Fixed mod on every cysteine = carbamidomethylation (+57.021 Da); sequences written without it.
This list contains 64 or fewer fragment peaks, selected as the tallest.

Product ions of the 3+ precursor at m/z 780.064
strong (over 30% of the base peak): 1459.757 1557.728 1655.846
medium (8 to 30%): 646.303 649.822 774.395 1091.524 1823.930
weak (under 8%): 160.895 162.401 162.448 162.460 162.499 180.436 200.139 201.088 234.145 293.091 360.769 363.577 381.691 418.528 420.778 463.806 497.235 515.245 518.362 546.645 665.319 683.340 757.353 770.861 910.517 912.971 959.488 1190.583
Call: EAAKDPAPPVATVTESKPDAESK
Est. probability: 0.90
Modified residues: none
Calculated monoisotopic mass: 2337.1700 Da
Observed mass: 2337.170 Da
Marked peaks:
234.145 y(2)
646.303 y(6)
774.395 y(7)
1091.524 y(10)
1190.583 y(11)
1655.846 y(16)
1823.930 y(18)
201.088 b(2)
515.245 b(5)
683.340 b(7)
497.235 b(5)-H2O
665.319 b(7)-H2O
381.691 b(8)-H2O(2+)
959.488 b(10)-NH3
1459.757 b(15)-H2O
200.139 internal AK

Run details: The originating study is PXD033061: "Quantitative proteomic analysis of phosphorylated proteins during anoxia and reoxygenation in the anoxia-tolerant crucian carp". Sample origin: Carassius carassius. The peptides come from proteins digested with trypsin. MS instrument: Q Exactive.